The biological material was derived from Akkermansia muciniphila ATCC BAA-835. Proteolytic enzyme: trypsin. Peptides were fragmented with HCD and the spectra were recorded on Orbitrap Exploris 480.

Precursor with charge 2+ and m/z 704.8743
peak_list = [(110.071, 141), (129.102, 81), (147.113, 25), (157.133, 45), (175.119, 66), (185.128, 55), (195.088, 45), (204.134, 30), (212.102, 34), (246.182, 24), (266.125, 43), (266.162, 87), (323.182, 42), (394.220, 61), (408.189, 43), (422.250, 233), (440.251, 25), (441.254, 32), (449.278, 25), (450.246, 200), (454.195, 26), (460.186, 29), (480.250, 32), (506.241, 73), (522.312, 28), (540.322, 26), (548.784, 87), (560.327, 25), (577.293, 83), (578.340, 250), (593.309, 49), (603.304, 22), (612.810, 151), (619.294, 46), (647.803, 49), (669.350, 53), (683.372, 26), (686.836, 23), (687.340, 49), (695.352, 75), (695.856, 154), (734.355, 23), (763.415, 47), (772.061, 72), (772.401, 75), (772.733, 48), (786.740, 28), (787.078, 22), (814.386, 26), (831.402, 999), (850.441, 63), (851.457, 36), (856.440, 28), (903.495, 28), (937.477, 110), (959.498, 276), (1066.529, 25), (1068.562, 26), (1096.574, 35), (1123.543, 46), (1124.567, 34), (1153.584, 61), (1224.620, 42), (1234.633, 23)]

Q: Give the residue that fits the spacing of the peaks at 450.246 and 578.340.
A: The step is 128.094; lysine (K) has residue mass 128.095 and matches it.

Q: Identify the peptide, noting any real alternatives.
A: ALAGHKPVEAMER
Estimated confidence: firm
Not ruled out: n/a

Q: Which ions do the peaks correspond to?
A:
831.402 → y7
959.498 → y8
578.340 → b6
422.250 → a5
450.246 → b5
695.856 → parent-H2O++
612.810 → y11++
110.071 → H immonium
266.162 → internal HK
548.784 → y9++
577.293 → y10++
506.241 → y4
175.119 → y1
394.220 → internal AGHK
1153.584 → y10
185.128 → b2
669.350 → y12++
157.133 → a2
195.088 → internal GH
266.125 → internal AGH
323.182 → internal GHK
1224.620 → y11
1096.574 → y9
480.250 → y8++
903.495 → b9
814.386 → y7-NH3
560.327 → b6-H2O
1234.633 → b12
734.355 → y6
Probable second peptide in the scan: LGNGESSGLGKTCGK/2 at m/z 704.35, with y1 147.113, y2 204.134, y4 408.189, y6 593.309, y8 763.415, y9 850.441, y10 937.477, y12 1123.543